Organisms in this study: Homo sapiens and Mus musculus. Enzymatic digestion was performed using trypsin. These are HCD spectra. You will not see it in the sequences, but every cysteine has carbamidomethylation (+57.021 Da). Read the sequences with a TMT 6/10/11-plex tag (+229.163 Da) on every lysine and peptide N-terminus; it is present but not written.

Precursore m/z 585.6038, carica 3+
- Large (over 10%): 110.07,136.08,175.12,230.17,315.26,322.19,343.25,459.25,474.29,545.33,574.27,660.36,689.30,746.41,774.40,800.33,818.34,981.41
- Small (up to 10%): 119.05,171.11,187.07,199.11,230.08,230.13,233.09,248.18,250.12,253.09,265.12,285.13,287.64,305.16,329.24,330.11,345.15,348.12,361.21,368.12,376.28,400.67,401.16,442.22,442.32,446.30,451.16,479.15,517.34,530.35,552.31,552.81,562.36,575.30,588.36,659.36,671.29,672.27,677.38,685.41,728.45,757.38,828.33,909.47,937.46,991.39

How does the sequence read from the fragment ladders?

The neutral mass is 1753.790 Da for the 3+ precursor at m/z 585.6038.

y series, C-terminal residue first, counted from water plus a proton (19.018):
y1 175.12: +156.10 = R
y2 322.19: +147.07 = F
y3 459.25: +137.06 = H
y4 574.27: +115.02 = D
y5 689.30: +115.03 = D
y6 818.34: +129.04 = E
y7 981.41: +163.07 = Y
Delta mass, final y ion to intact peptide (MH+): 773.39 = an unresolved gap

b series (read from the N-terminus; start 1.007, a proton):
b1 343.25: +342.24 = L/I with the terminal +229.16
b2 474.29: +131.04 = M
b3 545.33: +71.04 = A
b4 660.36: +115.03 = D
b5 774.40: +114.04 = N
b6 937.46: +163.06 = Y

The matching sequence is LMADNYEDDHFR, which has a calculated mass of 1753.793 Da. The steps do not tell L from I, so the letters chosen there are not shown by the ladders.

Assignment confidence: 99%
Annotation: 175.12 y1, 322.19 y2, 459.25 y3, 230.13 y3^2, 574.27 y4, 287.64 y4^2, 689.30 y5, 345.15 y5^2, 818.34 y6, 981.41 y7, 343.25 b1, 474.29 b2, 545.33 b3, 660.36 b4, 774.40 b5, 937.46 b6, 305.16 y2-NH3, 442.22 y3-NH3, 671.29 y5-H2O, 672.27 y5-NH3, 800.33 y6-H2O, 400.67 y6-H2O^2, 401.16 y6-NH3^2, 757.38 b5-NH3, 315.26 a1, 446.30 a2, 517.34 a3, 746.41 a5, 909.47 a6, 187.07 AD internal, 230.08 DN internal, 253.09 DH internal, 285.13 HF internal, 368.12 DDH internal, 110.07 immonium H, 136.08 immonium Y, 230.17 cleaved tag